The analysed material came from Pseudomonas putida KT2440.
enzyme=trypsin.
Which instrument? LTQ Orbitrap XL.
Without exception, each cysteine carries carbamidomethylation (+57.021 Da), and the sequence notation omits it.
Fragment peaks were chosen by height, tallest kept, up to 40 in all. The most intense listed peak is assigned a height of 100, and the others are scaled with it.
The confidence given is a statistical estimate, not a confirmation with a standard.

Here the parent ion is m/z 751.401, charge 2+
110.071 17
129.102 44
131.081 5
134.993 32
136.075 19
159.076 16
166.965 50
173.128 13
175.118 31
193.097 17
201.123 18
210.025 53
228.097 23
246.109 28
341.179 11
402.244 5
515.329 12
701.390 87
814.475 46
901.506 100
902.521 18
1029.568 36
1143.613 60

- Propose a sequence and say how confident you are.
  {"SASLNQSLGELQVR": 0.99}

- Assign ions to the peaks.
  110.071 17 ?
129.102 44 ?
131.081 5 a2
134.993 32 ?
136.075 19 ?
159.076 16 b2
166.965 50 ?
173.128 13 internal SL-CO
175.118 31 y1
193.097 17 ?
201.123 18 internal SL
210.025 53 ?
228.097 23 b3-H2O
246.109 28 b3
341.179 11 b4-H2O
402.244 5 y3
515.329 12 y4
701.390 87 y6
814.475 46 y7
901.506 100 y8
902.521 18 ?
1029.568 36 y9
1143.613 60 y10

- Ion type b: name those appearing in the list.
  b2 and b3.